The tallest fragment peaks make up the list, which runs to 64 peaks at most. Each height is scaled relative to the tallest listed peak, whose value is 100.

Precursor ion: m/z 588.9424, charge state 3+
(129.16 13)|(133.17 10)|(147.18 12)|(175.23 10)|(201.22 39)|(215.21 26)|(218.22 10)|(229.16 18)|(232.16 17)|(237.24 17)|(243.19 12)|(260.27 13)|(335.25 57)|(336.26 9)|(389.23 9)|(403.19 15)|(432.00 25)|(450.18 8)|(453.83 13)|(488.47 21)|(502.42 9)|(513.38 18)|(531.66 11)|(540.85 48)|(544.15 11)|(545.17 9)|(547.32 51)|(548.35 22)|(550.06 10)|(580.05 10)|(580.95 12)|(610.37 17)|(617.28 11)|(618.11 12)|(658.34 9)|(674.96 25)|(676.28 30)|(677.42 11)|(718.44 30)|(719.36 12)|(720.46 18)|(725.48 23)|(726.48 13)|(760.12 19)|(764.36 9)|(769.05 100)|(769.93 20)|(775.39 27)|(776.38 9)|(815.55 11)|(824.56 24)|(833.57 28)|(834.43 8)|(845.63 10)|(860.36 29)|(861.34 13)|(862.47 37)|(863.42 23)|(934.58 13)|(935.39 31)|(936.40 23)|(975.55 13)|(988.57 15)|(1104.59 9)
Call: VETSDEEIHDLH[Carbamidomethyl]QR, more likely than not
Marked peaks:
(129.16 13) <unassigned>|(133.17 10) <unassigned>|(147.18 12) <unassigned>|(175.23 10) <y1>|(201.22 39) <a2>|(215.21 26) <unassigned>|(218.22 10) <unassigned>|(229.16 18) <b2>|(232.16 17) <unassigned>|(237.24 17) <unassigned>|(243.19 12) <unassigned>|(260.27 13) <unassigned>|(335.25 57) <unassigned>|(336.26 9) <unassigned>|(389.23 9) <unassigned>|(403.19 15) <unassigned>|(432.00 25) <unassigned>|(450.18 8) <unassigned>|(453.83 13) <unassigned>|(488.47 21) <y7^2 or b12^3>|(502.42 9) <unassigned>|(513.38 18) <unassigned>|(531.66 11) <unassigned>|(540.85 48) <unassigned>|(544.15 11) <unassigned>|(545.17 9) <unassigned>|(547.32 51) <unassigned>|(548.35 22) <unassigned>|(550.06 10) <unassigned>|(580.05 10) <unassigned>|(580.95 12) <unassigned>|(610.37 17) <y4>|(617.28 11) <y9^2>|(618.11 12) <unassigned>|(658.34 9) <unassigned>|(674.96 25) <y10^2>|(676.28 30) <unassigned>|(677.42 11) <unassigned>|(718.44 30) <y11^2>|(719.36 12) <unassigned>|(720.46 18) <unassigned>|(725.48 23) <y5>|(726.48 13) <y5+i>|(760.12 19) <unassigned>|(764.36 9) <unassigned>|(769.05 100) <y12^2>|(769.93 20) <unassigned>|(775.39 27) <unassigned>|(776.38 9) <unassigned>|(815.55 11) <unassigned>|(824.56 24) <unassigned>|(833.57 28) <y13^2>|(834.43 8) <unassigned>|(845.63 10) <unassigned>|(860.36 29) <unassigned>|(861.34 13) <unassigned>|(862.47 37) <y6>|(863.42 23) <y6+i>|(934.58 13) <unassigned>|(935.39 31) <unassigned>|(936.40 23) <unassigned>|(975.55 13) <y7>|(988.57 15) <unassigned>|(1104.59 9) <y8>

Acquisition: Sample species: Homo sapiens. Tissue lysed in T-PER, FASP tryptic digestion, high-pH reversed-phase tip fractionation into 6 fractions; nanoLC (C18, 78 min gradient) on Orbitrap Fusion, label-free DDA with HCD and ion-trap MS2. Digested with trypsin. Fragmentation by HCD; spectra measured on Orbitrap Fusion. Fragments were measured at unit resolution, so match them within 0.5 m/z.